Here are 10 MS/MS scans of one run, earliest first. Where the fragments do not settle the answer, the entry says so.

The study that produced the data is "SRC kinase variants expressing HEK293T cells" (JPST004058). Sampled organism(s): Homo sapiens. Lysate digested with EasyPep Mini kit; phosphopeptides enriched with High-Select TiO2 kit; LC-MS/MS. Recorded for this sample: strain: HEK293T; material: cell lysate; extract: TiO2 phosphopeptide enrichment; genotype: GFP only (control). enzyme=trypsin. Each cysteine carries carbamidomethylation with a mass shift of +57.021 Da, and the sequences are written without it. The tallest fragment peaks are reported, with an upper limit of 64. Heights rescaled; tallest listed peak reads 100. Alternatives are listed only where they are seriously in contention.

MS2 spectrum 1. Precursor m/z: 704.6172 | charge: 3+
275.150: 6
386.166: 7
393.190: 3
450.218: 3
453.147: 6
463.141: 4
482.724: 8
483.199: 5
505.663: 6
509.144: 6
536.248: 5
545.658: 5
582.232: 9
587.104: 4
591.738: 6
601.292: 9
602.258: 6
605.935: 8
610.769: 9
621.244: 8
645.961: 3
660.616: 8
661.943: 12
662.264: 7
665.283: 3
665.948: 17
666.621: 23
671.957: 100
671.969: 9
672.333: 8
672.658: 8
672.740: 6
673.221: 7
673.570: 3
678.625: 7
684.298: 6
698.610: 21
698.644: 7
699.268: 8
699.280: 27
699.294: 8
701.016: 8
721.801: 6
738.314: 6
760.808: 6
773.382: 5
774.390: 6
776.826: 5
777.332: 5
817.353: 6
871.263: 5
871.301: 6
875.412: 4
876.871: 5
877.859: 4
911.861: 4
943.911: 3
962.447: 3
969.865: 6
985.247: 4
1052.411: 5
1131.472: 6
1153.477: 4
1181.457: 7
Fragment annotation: y3 393.19 | b4 536.25 | b5 665.28 | b8 1052.41 | b9 1181.46 | b12^2 776.83 | y5-NH3 699.27 | y8-H3PO4 962.45 | y10-H3PO4^2 610.77 | b9-H2O^2 582.23 | parent-H3PO4^3 671.96 | parent-H2O^3 698.61 | b12^2 M+1 777.33
Interpretation: ESRYEEEEEQSRS[Phospho]MSR, leaning; or ESRYEEEEEQSRSMS[Phospho]R, doubtful; or ESRYEEEEEQS[Phospho]RSMSR, doubtful

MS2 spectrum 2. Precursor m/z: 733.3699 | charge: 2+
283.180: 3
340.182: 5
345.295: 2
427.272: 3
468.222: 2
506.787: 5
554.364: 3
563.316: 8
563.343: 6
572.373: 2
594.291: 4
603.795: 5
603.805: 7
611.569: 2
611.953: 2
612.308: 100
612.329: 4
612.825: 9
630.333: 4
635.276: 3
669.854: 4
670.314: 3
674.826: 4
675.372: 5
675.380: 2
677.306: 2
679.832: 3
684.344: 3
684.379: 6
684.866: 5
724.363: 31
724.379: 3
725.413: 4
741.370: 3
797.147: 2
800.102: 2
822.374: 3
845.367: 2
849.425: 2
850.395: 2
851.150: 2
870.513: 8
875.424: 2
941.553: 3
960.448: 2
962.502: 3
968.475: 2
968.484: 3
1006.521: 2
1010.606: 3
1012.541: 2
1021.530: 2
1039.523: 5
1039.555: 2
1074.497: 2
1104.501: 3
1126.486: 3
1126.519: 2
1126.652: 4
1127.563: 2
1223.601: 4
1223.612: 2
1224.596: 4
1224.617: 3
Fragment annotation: y5 572.37 | y8 968.48 | y9 1039.52 | y11 1223.60 | y11^2 612.31 | b10 1104.50 | y5-H2O 554.36 | y7-H2O 849.43 | y8-H3PO4 870.51 | y9-H3PO4 941.55 | y11-H3PO4^2 563.32 | y11-NH3^2 603.80 | b10-H3PO4 1006.52 | parent-H3PO4^2 684.38 | parent-H2O^2 724.36 | y11 M+1 1224.60
Interpretation: EIPSATQS[Phospho]PISKK, fairly confident
Mass error: +1.9 ppm

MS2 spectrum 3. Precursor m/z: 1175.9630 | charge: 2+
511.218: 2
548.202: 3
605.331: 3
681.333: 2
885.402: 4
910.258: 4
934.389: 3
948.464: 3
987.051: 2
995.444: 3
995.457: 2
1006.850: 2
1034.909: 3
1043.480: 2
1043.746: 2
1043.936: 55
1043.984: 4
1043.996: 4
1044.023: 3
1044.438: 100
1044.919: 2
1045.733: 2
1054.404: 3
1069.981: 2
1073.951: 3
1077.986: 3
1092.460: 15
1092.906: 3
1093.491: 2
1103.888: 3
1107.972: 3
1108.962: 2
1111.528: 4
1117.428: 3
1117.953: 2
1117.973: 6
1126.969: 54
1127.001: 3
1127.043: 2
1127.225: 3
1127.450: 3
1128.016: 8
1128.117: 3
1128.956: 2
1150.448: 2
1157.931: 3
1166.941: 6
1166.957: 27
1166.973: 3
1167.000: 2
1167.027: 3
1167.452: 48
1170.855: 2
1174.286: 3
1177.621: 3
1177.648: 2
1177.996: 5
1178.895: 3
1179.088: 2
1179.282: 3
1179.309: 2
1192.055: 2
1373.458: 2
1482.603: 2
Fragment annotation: y8 948.46 | y9 1111.53 | y17^2 1043.94 | y18^2 1092.46 | y17-H2O^2 1034.91 | y18-H3PO4^2 1043.48 | parent-H3PO4^2 1126.97 | parent-H2O^2 1166.96 | parent-NH3^2 1167.45 | y18-H3PO4^2 M+1 1043.98
Interpretation: S[Phospho]PGYESESS[Phospho]RYESQNTELK, doubtful; or S[Phospho]PGYESES[Phospho]SRYESQNTELK, doubtful; or S[Phospho]PGYES[Phospho]ESSRYESQNTELK, doubtful; or S[Phospho]PGY[Phospho]ESESSRYESQNTELK, doubtful

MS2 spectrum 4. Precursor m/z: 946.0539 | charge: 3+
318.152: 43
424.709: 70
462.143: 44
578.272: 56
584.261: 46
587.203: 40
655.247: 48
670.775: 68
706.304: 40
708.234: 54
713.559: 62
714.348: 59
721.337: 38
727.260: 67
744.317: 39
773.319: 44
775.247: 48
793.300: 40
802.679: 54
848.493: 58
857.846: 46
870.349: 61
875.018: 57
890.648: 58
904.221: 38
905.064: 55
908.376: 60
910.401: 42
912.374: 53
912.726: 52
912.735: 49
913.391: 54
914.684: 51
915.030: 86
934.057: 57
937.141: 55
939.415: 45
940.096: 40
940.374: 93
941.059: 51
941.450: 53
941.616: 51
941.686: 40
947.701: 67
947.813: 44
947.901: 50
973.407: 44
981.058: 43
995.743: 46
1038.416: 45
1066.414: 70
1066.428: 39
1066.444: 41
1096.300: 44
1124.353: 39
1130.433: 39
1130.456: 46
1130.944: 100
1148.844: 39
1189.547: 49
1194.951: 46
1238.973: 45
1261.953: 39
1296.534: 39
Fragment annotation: y15^2 857.85 | y20^2 1130.43 | b6 706.30 | b21^2 1194.95 | b24-H3PO4^2 1296.53 | parent-H3PO4^3 913.39 | parent-NH3^3 940.37 | y20^2 M+1 1130.94
Interpretation: VNFSEEGETEEDDQDS[Phospho]SHSSVTTVK, doubtful; or VNFSEEGETEEDDQDSS[Phospho]HSSVTTVK, doubtful; or VNFSEEGETEEDDQDSSHSS[Phospho]VTTVK, doubtful; or VNFSEEGETEEDDQDSSHS[Phospho]SVTTVK, doubtful

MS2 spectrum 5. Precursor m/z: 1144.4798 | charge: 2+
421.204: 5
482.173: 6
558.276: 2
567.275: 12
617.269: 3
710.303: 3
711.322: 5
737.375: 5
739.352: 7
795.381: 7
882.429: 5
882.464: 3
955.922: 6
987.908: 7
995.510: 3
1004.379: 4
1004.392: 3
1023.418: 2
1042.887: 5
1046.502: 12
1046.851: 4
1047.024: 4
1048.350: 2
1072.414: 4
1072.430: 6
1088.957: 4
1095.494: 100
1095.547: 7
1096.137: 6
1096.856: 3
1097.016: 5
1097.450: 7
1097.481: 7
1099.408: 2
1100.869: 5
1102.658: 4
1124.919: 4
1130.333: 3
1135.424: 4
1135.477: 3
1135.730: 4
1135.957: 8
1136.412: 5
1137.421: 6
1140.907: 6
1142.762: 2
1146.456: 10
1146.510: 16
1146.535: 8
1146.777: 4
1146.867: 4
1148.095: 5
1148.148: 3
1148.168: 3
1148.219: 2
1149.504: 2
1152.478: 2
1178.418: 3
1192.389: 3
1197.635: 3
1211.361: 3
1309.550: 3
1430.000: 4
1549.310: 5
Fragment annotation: y4 567.28 | y6 795.38 | y7 882.43 | y8 995.51 | b4 482.17 | b11 1178.42 | y3-NH3 421.20 | parent-H3PO4^2 1095.49 | parent-H2O^2 1135.48 | parent-NH3^2 1135.96
Interpretation: RTGS[Phospho]NISGASS[Phospho]DISLDEQYK, doubtful; or RTGS[Phospho]NISGAS[Phospho]SDISLDEQYK, doubtful; or RTGS[Phospho]NIS[Phospho]GASSDISLDEQYK, doubtful; or RTGSNIS[Phospho]GASS[Phospho]DISLDEQYK, doubtful

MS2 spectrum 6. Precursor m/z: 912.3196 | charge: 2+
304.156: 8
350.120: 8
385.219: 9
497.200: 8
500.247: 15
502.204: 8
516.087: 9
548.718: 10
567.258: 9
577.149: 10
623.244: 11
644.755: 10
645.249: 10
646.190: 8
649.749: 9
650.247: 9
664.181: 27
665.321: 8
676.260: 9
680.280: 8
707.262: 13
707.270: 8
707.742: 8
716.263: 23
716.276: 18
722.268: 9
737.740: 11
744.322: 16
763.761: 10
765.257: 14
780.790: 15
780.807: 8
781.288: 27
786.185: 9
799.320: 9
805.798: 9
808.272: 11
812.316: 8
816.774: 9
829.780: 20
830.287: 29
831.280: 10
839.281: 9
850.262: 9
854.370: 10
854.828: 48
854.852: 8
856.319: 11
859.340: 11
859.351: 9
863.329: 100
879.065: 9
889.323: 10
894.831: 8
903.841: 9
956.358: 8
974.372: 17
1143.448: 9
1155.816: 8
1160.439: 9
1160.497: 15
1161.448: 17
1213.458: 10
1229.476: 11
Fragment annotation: y4 577.15 | y5 664.18 | y6 850.26 | b3 385.22 | b4 500.25 | b6 744.32 | b7 859.34 | b8 974.37 | b9 1160.44 | b11^2 707.74 | b12^2 765.26 | b13^2 829.78 | y13-NH3^2 839.28 | b8-H2O 956.36 | b10-H2O 1229.48 | b12-H3PO4^2 716.26 | b13-H3PO4^2 780.79 | parent-H3PO4^2 863.33 | b13-H3PO4^2 M+1 781.29 | b13^2 M+1 830.29
Interpretation: EVRDEDDDWSS[Phospho]DEF, tentative; or EVRDEDDDWS[Phospho]SDEF, tentative

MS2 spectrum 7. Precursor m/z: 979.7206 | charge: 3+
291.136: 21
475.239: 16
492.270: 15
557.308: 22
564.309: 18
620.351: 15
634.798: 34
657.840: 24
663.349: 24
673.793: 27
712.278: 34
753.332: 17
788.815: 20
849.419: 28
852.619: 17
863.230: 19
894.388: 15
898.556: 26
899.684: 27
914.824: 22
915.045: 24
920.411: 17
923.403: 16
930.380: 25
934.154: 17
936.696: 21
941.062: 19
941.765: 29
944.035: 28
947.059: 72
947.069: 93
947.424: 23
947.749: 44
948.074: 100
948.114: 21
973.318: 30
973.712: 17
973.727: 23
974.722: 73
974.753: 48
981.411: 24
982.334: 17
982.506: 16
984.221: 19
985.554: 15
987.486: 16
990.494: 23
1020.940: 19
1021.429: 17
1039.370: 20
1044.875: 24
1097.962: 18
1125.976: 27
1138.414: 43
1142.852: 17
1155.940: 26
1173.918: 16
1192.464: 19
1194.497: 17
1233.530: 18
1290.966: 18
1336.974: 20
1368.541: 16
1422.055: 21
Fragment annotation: y10^2 673.79 | y16^2 1044.88 | b6 663.35 | b7 849.42 | b15^2 982.33 | b15-H2O^2 973.32 | parent-H3PO4^3 947.06 | parent-H2O^3 973.71
Interpretation: KNTFTAWS[Phospho]DEESDY[Phospho]EIDDRDVNK, doubtful; or KNTFTAWSDEES[Phospho]DY[Phospho]EIDDRDVNK, doubtful; or KNTFTAWS[Phospho]DEES[Phospho]DYEIDDRDVNK, doubtful

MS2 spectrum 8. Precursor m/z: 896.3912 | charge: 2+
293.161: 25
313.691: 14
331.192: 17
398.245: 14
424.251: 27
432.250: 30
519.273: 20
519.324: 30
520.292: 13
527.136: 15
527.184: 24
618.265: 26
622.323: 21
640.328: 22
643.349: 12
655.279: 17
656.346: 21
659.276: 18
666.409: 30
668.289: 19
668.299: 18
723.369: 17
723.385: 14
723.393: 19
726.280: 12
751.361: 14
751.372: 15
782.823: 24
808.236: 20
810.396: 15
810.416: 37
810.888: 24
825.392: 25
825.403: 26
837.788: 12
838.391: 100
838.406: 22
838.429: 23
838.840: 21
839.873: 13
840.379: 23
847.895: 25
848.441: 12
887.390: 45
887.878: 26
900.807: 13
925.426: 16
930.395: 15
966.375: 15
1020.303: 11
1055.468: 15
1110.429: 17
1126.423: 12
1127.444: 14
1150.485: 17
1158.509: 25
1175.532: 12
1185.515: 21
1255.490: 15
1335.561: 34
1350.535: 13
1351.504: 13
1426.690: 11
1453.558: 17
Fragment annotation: y3 331.19 | y4 432.25 | y5 519.27 | y7 723.37 | y8 810.40 | y9 925.43 | y12 1350.54 | y13^2 726.28 | y14^2 782.82 | b11 1126.42 | b5-H2O 424.25 | b7-H3PO4 640.33 | b12-H3PO4 1175.53 | b12-H2O 1255.49 | parent-H2O^2 887.39 | parent-NH3^2 887.88 | internal-TS[Phospho]EE 527.14
Interpretation: GGLLTS[Phospho]EEDSGFSTSPK, tentative; or GGLLT[Phospho]SEEDSGFSTSPK, tentative

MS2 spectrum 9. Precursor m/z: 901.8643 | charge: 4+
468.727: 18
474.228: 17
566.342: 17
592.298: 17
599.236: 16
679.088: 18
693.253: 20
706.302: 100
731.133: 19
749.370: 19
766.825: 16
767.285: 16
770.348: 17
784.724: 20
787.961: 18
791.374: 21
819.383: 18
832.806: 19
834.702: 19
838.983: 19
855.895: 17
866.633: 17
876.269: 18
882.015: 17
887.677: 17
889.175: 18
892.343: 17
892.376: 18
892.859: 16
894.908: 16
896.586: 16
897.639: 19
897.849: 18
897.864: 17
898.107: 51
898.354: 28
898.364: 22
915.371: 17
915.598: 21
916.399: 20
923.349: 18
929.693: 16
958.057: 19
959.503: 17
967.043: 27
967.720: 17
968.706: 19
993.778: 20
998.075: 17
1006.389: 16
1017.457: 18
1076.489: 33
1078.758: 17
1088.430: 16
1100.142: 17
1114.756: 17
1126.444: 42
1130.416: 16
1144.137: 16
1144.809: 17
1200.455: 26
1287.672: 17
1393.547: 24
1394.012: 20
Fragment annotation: y6 706.30 | y7 819.38 | y8^2 474.23 | y9 1076.49 | y28^3 1126.44 | b20^2 1200.46 | b23^2 1393.55 | b24^3 967.04 | y13-NH3^2 766.83
Interpretation: NIDDAS[Phospho]QMDLFHRDSDDDQTEEQLDESEAR, doubtful; or NIDDASQMDLFHRDS[Phospho]DDDQTEEQLDESEAR, doubtful; or NIDDASQMDLFHRDSDDDQT[Phospho]EEQLDESEAR, doubtful

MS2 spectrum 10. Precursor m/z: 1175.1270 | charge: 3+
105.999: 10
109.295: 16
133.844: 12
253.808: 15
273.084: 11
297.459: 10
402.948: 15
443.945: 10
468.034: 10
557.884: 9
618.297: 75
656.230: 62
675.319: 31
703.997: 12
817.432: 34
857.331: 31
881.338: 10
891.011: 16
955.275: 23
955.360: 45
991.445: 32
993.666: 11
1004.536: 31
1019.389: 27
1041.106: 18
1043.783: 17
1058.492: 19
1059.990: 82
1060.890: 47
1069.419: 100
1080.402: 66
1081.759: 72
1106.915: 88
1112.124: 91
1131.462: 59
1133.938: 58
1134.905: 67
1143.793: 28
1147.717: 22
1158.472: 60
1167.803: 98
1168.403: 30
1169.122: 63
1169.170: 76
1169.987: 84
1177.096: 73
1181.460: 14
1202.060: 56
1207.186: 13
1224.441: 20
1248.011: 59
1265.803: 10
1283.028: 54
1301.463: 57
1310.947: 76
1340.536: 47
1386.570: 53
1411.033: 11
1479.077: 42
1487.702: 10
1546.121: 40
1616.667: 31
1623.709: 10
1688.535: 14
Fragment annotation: y6 618.30 | y7 675.32 | y11 991.45 | y21^2 1069.42 | y22^2 1133.94 | b12 1386.57 | y21-NH3^2 1060.89 | y23-H2O^2 1181.46 | b23-H2O^2 1301.46 | b25-H3PO4^2 1340.54 | parent-H2O^3 1169.12
Interpretation: RGSDAS[Phospho]DFDLLETQSACS[Phospho]DTSESSAAGGQGNSR, doubtful; or RGSDAS[Phospho]DFDLLETQSACSDTS[Phospho]ESSAAGGQGNSR, doubtful; or RGSDAS[Phospho]DFDLLETQS[Phospho]ACSDTSESSAAGGQGNSR, doubtful; or RGS[Phospho]DASDFDLLETQSACS[Phospho]DTSESSAAGGQGNSR, doubtful